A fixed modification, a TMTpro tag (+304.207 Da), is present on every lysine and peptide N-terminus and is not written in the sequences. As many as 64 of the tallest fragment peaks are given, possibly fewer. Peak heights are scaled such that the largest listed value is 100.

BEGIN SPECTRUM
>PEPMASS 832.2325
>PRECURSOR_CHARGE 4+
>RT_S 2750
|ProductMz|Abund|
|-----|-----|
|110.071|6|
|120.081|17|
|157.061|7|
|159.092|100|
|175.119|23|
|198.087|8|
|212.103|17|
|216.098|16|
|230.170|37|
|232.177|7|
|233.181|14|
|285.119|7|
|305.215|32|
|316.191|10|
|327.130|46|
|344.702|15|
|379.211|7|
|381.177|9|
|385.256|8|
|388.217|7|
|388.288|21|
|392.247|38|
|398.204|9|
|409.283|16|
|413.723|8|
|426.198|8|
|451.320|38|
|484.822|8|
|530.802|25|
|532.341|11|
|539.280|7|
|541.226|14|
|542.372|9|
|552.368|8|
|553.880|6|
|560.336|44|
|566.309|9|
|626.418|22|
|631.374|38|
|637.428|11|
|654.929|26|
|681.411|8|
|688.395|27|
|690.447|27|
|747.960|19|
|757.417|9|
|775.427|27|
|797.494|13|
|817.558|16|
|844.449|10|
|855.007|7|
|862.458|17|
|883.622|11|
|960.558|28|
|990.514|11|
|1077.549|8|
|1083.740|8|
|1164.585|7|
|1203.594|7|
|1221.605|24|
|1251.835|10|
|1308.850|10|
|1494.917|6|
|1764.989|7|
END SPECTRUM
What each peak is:
175.12	y1
305.22	tag ion
385.26	y3
409.28	y4(2+)
532.34	b3
817.56	y4
Interpretation: AGVKM[Oxidation]ILIQDGSQNTNVDKPLR [0.60]
Measured neutral mass: 3324.901 Da

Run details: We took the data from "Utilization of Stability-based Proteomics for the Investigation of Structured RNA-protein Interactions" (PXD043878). Sampled organism(s): Homo sapiens. The sample: strain: LNCaP; material: nuclear lysate. The protease here was trypsin. Which instrument and fragmentation? Orbitrap Exploris 480 and HCD.